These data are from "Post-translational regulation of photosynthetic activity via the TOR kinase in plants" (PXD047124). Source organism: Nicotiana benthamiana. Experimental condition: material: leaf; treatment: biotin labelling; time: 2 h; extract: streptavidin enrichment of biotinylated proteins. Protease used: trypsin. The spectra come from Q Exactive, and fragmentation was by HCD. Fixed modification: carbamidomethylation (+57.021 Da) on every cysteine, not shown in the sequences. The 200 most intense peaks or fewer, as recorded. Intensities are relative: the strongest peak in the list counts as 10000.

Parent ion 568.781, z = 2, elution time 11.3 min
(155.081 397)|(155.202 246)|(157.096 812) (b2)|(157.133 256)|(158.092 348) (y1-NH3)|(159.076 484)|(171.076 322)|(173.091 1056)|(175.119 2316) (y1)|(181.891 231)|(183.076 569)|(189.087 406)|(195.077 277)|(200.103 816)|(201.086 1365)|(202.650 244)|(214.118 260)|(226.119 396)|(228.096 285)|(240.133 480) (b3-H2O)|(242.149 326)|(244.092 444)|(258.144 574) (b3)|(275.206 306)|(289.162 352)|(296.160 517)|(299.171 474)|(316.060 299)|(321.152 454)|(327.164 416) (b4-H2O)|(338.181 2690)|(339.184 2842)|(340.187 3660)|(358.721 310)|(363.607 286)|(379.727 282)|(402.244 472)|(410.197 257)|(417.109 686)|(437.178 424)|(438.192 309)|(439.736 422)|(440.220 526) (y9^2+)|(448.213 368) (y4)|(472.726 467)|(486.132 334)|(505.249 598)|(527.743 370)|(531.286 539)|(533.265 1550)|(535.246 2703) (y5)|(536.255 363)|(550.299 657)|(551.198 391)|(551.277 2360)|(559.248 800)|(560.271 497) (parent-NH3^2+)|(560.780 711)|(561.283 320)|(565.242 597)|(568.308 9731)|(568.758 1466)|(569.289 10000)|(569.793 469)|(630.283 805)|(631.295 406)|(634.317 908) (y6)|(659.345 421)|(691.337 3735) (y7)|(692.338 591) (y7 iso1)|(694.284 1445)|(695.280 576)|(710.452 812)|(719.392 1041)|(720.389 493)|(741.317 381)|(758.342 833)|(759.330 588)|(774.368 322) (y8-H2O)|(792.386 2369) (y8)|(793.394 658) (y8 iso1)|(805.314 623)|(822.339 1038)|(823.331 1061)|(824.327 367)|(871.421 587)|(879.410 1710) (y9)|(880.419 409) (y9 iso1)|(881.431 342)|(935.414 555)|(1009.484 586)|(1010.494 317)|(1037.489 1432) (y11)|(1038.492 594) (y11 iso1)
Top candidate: VGTSTGVSASDR (prob. 0.99)
Calculated mass: 1135.5469 Da | Explained intensity: 24% | Bonds covered: 9 of 11 | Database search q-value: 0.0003 | Precursor neutral mass: 1135.547 Da | Order not shown by the fragments: A9-D11